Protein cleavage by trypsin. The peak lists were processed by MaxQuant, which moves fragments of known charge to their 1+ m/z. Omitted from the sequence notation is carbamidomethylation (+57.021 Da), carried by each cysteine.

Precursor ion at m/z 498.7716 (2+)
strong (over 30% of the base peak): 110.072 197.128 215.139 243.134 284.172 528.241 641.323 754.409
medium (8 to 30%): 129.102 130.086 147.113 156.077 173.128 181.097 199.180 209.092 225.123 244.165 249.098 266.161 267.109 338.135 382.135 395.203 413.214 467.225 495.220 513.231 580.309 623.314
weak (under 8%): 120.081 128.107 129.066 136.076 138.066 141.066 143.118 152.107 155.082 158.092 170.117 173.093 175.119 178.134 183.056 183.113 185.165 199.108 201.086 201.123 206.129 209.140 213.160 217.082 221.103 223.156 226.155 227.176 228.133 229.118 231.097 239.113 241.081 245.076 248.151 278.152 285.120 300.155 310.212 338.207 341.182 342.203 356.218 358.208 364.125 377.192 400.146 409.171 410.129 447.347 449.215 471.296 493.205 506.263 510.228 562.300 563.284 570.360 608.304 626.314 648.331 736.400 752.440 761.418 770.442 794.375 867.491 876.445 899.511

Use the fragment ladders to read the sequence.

A neutral mass of 995.529 Da follows from the precursor at m/z 498.7716 with charge 2+.

y ladder (C-terminus first), start = water + proton (19.018):
y1 147.113: +128.095 = K
y2 284.172: +137.059 = H
y3 413.214: +129.042 = E
y4 528.241: +115.027 = D
y5 641.323: +113.082 = L/I
y6 754.409: +113.086 = L/I
y7 867.491: +113.082 = L/I
Interval from the last y ion to the full peptide (MH+): 129.04 = E

b ions, from the N-terminus, starting at a proton (1.007):
b2 243.134: +242.127 = a gap that may be E + L/I, or K + N (this step gives no order)
b3 356.218: +113.084 = L/I

So the match is ELILDEHK, and its mass works out to 995.529 Da. Note that the steps do not separate L from I.

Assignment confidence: 0.99
Annotation:
* 110.072 = imm H
* 129.102 = y1-H2O
* 130.086 = y1-NH3
* 147.113 = y1
* 199.180 = int LI-CO
* 201.123 = int LD-CO
* 215.139 = a2
* 217.082 = int DE-CO
* 225.123 = b2-H2O
* 227.176 = int LI
* 229.118 = int LD
* 239.113 = int EH-CO
* 243.134 = b2
* 245.076 = int DE
* 249.098 = int EH-H2O
* 266.161 = y2-H2O
* 267.109 = int EH
* 284.172 = y2
* 338.207 = b3-H2O
* 342.203 = int ILD
* 356.218 = b3
* 364.125 = int DEH-H2O
* 382.135 = int DEH
* 395.203 = y3-H2O
* 413.214 = y3
* 495.220 = int LDEH
* 510.228 = y4-H2O
* 528.241 = y4
* 623.314 = y5-H2O
* 641.323 = y5
* 736.400 = y6-H2O
* 754.409 = y6
* 867.491 = y7